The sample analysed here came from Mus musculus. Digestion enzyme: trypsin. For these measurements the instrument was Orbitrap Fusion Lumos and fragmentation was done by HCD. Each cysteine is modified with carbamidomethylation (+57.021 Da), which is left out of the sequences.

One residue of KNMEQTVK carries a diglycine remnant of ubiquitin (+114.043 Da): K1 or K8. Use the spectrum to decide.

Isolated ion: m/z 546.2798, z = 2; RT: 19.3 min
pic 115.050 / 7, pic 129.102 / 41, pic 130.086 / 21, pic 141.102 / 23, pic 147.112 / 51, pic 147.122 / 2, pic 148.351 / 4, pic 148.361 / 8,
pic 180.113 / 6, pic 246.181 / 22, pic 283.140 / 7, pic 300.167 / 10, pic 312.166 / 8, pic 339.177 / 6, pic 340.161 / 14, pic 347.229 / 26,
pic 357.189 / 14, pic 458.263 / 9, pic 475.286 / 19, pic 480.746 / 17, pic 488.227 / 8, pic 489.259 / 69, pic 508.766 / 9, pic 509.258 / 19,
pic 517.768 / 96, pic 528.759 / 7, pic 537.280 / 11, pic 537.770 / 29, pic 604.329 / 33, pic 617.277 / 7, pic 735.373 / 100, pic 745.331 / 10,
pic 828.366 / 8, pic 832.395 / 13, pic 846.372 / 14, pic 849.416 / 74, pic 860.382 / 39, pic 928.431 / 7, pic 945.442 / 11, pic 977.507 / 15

Take y1 at 147.112, y5 at 604.329 and y6 at 735.373: this evidence fits K1 and not K8. The location is K1: K[+114.0429]NMEQTVK.

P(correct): 99%
Assigned peaks: y6 (735.373), y7 (849.416), y1 (147.112), y1-H2O (129.102), y5 (604.329), precursor-NH3²⁺ (537.770), y3 (347.229), y2 (246.181), y1-NH3 (130.086), y4 (475.286), b6 (846.372), b2-NH3 (340.161), b2 (357.189), y7-NH3 (832.395), precursor-H2O²⁺ (537.280), b7 (945.442), b5 (745.331), y4-NH3 (458.263), b3 (488.227), b6-H2O (828.366), b7-NH3 (928.431), b4 (617.277), b2-H2O (339.177)